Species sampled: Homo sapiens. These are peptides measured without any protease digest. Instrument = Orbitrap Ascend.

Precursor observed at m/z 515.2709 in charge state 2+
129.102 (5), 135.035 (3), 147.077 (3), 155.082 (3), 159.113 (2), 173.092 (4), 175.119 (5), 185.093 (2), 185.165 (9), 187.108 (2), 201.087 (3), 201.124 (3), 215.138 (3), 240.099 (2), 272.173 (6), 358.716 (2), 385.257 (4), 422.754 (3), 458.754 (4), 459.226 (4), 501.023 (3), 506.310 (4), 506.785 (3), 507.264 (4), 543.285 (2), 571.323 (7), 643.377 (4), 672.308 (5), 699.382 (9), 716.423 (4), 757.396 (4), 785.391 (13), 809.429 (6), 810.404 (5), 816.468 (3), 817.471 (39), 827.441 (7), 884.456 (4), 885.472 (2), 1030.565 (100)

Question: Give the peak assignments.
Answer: 175.119 [y1 +R], 272.173 [y2 +P], 385.257 [y3 +I], 571.323 [y5 +AD], 699.382 [y6 +Q], 827.441 [y7 +Q], 459.226 [b4], 809.429 [y7-H2O], 185.093 [b2-H2O]

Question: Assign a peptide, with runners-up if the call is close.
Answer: TTQQADIPR
Estimated confidence: 0.99